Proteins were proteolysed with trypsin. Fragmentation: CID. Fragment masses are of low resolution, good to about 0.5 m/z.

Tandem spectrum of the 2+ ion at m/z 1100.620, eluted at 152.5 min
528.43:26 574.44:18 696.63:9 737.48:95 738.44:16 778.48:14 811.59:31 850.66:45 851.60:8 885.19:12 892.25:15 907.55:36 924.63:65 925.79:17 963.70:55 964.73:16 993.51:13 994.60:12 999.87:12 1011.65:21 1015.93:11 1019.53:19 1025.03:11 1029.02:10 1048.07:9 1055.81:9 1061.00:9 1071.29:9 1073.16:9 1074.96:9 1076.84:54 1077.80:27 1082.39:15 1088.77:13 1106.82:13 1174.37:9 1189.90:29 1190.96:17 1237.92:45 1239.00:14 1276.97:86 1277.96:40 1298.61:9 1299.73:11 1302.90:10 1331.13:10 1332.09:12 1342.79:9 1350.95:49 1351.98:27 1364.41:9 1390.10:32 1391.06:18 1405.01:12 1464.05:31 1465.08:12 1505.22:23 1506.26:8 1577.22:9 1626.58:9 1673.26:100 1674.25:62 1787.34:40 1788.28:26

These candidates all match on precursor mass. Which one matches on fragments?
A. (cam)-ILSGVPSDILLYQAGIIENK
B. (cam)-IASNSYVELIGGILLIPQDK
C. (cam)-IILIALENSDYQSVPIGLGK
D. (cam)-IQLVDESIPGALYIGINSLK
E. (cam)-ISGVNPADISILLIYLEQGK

E ((cam)-ISGVNPADISILLIYLEQGK). Matched b and y ions stand at 4 for A, 1 for B, 4 for C, 4 for D and 21 for E.

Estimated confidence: 0.85
Matched peaks:
ion	m/z
b5+	528.43
y5+	574.44
b7+	696.63
y6+	737.48
y6+ 13C	738.44
b8+	811.59
y7+	850.66
y7+ 13C	851.60
b9-NH3+	907.55
b9+	924.63
b9+ 13C	925.79
y8+	963.70
y8+ 13C	964.73
b10+	1011.65
y19++	1015.93
y9+	1076.84
y9+ 13C	1077.80
b11-H2O+	1106.82
y10+	1189.90
y10+ 13C	1190.96
b12+	1237.92
b12+ 13C	1239.00
y11+	1276.97
y11+ 13C	1277.96
b13+	1350.95
b13+ 13C	1351.98
y12+	1390.10
y12+ 13C	1391.06
b14+	1464.05
b14+ 13C	1465.08
y15+	1673.26
y15+ 13C	1674.25
y16+	1787.34
y16+ 13C	1788.28